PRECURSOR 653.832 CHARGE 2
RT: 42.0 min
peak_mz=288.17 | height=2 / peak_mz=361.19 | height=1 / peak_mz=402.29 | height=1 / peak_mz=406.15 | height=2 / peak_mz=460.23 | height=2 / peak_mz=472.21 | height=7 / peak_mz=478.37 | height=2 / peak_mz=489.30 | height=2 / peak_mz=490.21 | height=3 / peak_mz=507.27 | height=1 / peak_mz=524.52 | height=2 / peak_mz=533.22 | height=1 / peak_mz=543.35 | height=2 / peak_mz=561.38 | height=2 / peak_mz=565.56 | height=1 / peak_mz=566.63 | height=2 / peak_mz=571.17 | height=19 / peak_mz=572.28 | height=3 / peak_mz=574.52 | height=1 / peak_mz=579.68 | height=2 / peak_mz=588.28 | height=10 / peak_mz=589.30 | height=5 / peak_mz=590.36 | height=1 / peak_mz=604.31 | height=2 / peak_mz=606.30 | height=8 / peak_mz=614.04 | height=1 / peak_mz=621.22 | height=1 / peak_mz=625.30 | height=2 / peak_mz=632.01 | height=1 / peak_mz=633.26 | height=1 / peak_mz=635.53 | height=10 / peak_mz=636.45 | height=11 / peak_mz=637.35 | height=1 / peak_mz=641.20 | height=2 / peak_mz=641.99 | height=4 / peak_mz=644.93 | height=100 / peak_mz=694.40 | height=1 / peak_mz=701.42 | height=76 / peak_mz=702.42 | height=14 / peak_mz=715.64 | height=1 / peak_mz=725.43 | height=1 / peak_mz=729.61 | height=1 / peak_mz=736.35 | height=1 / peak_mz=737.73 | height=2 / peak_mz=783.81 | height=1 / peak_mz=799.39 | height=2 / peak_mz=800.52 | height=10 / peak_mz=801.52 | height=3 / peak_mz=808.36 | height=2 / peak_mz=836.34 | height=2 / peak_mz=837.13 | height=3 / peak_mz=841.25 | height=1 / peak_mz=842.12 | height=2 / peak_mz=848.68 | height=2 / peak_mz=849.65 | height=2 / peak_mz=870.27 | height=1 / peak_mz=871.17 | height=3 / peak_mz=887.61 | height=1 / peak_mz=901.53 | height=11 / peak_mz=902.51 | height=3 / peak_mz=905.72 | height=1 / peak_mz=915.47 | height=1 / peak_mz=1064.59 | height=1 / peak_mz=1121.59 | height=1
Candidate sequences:
1. QGGYTVPAMNLR 0.99
Bond coverage: 4 of 11 | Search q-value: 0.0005 | Residues whose order the peaks leave open: Q1-G2, G3-Y4, P7-R12
Peaks accounted for: 406.15 -> b4; 490.21 -> b5-NH3; 561.38 -> y10++; 588.28 -> b6-H2O; 606.30 -> b6; 644.93 -> precursor-H2O++; 701.42 -> y6; 702.42 -> y6 isotope; 800.52 -> y7; 801.52 -> y7 isotope; 901.53 -> y8; 902.51 -> y8 isotope

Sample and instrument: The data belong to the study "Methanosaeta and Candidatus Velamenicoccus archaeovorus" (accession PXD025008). Metaproteomics of a methanogenic limonene-degrading enrichment culture containing Methanosaeta and the Omnitrophica (OP3) epibiont Candidatus Velamenicoccus archaeovorus, to study its predatory metabolism. Two replicate cultures were split by differential centrifugation into three cell fractions (10kS cells, 100S aggregates, 100S cells), each separated by SDS-PAGE into 10 gel slices. Sample details: run type: fraction series; organism: Methanosaeta and Candidatus Velamenicoccus archaeovorus (enrichment culture); material: cells; medium: methanogenic medium with limonene as carbon source; fraction: gel slice 10. The proteins underwent trypsin digestion. Data were collected with CID fragmentation on LTQ Orbitrap Velos. Low-resolution MS/MS; allow 0.5 m/z on fragment masses.